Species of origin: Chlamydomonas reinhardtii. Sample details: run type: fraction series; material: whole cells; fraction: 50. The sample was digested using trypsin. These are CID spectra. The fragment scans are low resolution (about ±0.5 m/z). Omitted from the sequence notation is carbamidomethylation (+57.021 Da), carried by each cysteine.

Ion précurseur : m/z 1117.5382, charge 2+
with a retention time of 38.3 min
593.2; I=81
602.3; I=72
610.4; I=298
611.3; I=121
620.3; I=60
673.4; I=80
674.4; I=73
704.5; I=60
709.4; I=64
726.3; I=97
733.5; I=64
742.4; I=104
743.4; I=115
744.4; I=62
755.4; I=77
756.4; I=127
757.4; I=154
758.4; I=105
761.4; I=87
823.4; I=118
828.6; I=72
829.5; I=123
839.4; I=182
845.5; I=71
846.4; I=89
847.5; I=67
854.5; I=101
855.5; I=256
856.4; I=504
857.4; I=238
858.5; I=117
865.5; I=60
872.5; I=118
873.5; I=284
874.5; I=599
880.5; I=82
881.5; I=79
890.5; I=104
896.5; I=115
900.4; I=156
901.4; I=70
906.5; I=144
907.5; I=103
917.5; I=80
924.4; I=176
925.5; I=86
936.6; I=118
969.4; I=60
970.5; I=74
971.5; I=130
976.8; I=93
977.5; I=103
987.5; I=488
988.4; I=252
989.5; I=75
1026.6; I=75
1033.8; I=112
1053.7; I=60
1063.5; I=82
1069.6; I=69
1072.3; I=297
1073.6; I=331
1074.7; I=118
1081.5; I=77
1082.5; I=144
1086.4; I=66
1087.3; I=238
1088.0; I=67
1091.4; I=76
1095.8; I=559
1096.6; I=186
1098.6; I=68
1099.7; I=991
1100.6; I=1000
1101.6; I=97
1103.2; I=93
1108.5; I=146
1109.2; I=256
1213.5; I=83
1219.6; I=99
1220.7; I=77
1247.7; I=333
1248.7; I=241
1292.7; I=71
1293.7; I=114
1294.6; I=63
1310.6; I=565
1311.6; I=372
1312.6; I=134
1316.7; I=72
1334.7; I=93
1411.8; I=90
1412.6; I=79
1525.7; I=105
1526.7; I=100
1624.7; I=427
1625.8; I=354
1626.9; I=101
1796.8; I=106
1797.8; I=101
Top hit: APLRGDVNTPPESPYSCAFR, 99%
PTMs: only the fixed ones; Calculated monoisotopic mass: 2233.0586 Da; Precursor error: +1.5 ppm; From protein: SRCR domain-containing protein (CHLRE_10g458800v5, A8I0W3); Protein positions: 224-243; Peptide ends: one end was not made by the enzyme; Residues whose order the peaks leave open: A1-P2, L3-R4, G5-D6, P11-E12, P14-R20
Fragment ions: b6 (610.4); b6 M+1 (611.3); b7 (709.4); b8 (823.4); a9 (896.5); y7 (900.4); y7 M+1 (901.4); b9-H2O (906.5); b9 (924.4); b9 M+1 (925.5); y8-H2O (969.4); y8-NH3 (970.5); y8 (987.5); y8 M+1 (988.4); y18^2 (1033.8); b11-H2O (1100.6); b11-H2O M+1 (1101.6); precursor-H2O^2 (1108.5); y10 (1213.5); a12 (1219.6); b12 (1247.7); b12 M+1 (1248.7); y11-H2O (1292.7); y11 (1310.6); y11 M+1 (1311.6); b13-H2O (1316.7); b13 (1334.7); y12 (1411.8); y12 M+1 (1412.6); y13 (1525.7); y13 M+1 (1526.7); y14 (1624.7); y14 M+1 (1625.8); y16 (1796.8); y16 M+1 (1797.8)